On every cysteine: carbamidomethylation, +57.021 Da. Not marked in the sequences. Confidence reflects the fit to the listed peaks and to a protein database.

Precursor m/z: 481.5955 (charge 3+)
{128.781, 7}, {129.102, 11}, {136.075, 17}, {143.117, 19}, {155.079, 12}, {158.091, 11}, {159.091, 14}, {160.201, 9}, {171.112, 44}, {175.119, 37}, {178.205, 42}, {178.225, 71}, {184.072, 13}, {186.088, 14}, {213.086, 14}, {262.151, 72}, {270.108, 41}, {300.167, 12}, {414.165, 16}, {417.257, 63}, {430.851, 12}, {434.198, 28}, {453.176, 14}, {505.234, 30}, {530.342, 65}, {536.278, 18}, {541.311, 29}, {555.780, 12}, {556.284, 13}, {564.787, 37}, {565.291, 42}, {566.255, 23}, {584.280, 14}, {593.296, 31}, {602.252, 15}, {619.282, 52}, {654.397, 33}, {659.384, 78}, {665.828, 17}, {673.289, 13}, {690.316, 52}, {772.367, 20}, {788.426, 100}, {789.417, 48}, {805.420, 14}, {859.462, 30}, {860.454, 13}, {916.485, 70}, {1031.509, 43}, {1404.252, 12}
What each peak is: y2 at 262.151, y7 at 690.316, y6 at 619.282, y1 at 175.119, b5 at 654.397, y5 at 505.234, b4 at 541.311, y4 at 434.198, y8-NH3 at 772.367, y6-NH3 at 602.252, y7-NH3 at 673.289, b2 at 300.167, y1-NH3 at 158.091
Peptide matches: {"GK[GG]QLIVANAGDSR": "99%"}
Mods: a diglycine remnant of ubiquitin on K2; Precursor mass error: +0.6 ppm; Explained intensity: 27%; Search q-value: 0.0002; Taxon: Homo sapiens; Neutral mass: 1441.765 Da; Residues the ladder does not order: G1-K2, Q3-L4, G10-D11

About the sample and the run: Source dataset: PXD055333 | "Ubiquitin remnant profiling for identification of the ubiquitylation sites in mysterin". The sample comes from Homo sapiens. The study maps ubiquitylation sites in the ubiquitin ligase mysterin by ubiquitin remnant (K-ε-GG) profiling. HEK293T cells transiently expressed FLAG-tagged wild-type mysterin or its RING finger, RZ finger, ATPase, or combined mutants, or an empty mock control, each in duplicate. Recorded for this sample: strain: HEK293T; material: cells; genotype: mysterin ATPase mutant (K2426A/K2775A) overexpression; extract: K-ε-GG ubiquitin remnant peptide enrichment. The peptides come from proteins digested with trypsin. The instrument was Orbitrap Fusion Lumos, and the fragmentation method was HCD.